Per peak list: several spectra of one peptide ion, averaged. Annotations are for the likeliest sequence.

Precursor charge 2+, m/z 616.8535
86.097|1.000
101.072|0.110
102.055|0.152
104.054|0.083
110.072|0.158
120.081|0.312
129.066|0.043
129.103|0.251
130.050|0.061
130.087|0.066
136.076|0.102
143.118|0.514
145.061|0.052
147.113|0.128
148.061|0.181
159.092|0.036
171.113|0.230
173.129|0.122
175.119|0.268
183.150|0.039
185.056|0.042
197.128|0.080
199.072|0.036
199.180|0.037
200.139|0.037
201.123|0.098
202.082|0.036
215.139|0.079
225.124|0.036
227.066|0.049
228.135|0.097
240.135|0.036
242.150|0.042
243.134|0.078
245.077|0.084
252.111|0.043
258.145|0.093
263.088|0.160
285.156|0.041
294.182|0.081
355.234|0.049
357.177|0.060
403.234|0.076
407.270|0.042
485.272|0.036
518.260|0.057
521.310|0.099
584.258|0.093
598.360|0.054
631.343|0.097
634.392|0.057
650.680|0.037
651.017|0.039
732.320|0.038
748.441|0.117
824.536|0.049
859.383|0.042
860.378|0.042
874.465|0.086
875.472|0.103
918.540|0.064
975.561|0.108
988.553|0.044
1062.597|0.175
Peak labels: 175.119 [y1+]; 748.441 [y6+]; 918.540 [y8+]; 228.135 [b2+]; 485.272 [b5+]; 598.360 [b6+]; 874.465 [b8+]; 988.553 [y9-NH3+]; 200.139 [a2+]; 240.135 [internal SGL-H2O]; 258.145 [internal SGL]; 86.097 [imm. L/I]; 101.072 [imm. Q]; 102.055 [imm. E]; 120.081 [imm. F]
Proposed sequence: VQSGLIEFLAR - 0.99
Cleavages seen: 6 of 10

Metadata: Taxonomy: Escherichia coli. Method used for fragmentation: HCD.